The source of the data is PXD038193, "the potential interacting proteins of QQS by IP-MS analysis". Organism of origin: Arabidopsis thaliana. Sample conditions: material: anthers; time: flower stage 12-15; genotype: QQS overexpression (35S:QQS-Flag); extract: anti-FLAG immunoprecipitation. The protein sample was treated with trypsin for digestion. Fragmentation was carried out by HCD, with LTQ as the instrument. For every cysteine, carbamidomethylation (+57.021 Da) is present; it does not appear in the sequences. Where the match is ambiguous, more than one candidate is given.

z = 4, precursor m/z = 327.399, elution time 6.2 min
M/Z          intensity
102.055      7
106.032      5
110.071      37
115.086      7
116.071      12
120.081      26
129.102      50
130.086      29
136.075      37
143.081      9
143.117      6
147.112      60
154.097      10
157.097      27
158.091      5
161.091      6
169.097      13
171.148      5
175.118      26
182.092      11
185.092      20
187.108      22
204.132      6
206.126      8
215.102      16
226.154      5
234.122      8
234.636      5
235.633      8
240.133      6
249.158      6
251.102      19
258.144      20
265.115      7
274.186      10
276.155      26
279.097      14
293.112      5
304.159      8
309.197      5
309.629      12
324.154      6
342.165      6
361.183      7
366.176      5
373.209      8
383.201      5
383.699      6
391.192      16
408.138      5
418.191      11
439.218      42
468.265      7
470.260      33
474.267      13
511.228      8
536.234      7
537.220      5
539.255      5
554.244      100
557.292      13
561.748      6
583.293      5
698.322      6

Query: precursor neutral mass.
Using (m/z − 1.00728) × 4, the mass is 1305.567 Da.

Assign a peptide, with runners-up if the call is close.
1) PSTGEHDDGHVR (confidence 99%)

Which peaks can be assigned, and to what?
175.118 [y1 +R] | 274.186 [y2 +V] | 206.126 [y3(2+) +H] | 468.265 [y4 +G] | 234.636 [y4(2+)] | 583.293 [y5 +D] | 698.322 [y6 +D] | 418.191 [y7(2+) +H] | 511.228 [y9(2+) +GE] | 561.748 [y10(2+) +T] | 185.092 [b2 +PS] | 158.091 [y1-NH3] | 157.097 [a2] | 258.144 [a3] | 102.055 [imm. E] | 110.071 [imm. H]